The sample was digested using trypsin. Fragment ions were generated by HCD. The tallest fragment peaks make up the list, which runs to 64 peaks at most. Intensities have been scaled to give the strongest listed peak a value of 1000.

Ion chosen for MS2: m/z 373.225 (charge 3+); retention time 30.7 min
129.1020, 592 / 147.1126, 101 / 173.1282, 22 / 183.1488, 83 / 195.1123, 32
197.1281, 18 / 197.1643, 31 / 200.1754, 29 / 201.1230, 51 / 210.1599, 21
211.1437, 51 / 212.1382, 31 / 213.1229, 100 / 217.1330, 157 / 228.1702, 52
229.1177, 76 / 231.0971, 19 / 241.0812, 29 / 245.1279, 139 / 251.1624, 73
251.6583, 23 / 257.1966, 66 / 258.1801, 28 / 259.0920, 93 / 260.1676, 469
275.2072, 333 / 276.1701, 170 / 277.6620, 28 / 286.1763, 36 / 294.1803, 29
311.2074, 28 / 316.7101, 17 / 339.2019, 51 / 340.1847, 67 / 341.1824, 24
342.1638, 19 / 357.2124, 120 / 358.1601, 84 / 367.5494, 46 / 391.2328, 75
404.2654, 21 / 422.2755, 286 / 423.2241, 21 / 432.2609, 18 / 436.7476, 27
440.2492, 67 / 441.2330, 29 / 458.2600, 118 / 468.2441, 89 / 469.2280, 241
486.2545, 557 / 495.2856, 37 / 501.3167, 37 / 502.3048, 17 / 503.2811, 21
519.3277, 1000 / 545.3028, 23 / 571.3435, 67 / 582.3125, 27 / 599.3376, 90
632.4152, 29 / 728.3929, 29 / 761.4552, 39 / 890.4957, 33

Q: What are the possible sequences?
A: KVEEIPFKK, 99%

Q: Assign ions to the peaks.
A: 129.1020 -> y1-H2O, 147.1126 -> y1, 200.1754 -> a2, 201.1230 -> internal VE-CO, 210.1599 -> b2-H2O, 211.1437 -> b2-NH3, 217.1330 -> internal PF-CO, 228.1702 -> b2, 229.1177 -> internal VE, 231.0971 -> internal EE-CO, 241.0812 -> internal EE-H2O, 245.1279 -> internal PF, 257.1966 -> y2-H2O, 258.1801 -> y2-NH3, 259.0920 -> internal EE, 260.1676 -> y4++, 275.2072 -> y2, 276.1701 -> internal FK, 316.7101 -> y5++, 339.2019 -> b3-H2O, 340.1847 -> b3-NH3, 357.2124 -> b3, 358.1601 -> internal VEE, 367.5494 -> p-NH3+++, 404.2654 -> y3-H2O, 422.2755 -> y3, 436.7476 -> y7-H2O++, 458.2600 -> a4, 468.2441 -> b4-H2O, 469.2280 -> b4-NH3, 486.2545 -> b4, 495.2856 -> y8++, 501.3167 -> y4-H2O, 502.3048 -> y4-NH3, 519.3277 -> y4, 571.3435 -> a5, 582.3125 -> b5-NH3, 599.3376 -> b5, 632.4152 -> y5, 761.4552 -> y6, 890.4957 -> y7

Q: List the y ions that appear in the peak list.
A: y1, y2, y3, y4, y5, y6, y7 and y8.

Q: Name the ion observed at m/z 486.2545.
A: The peak at m/z 486.2545 comes from b4, that is, the first 4 residues (KVEE), charge 1+.

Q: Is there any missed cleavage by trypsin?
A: Uncut after K1 and K8; total 2.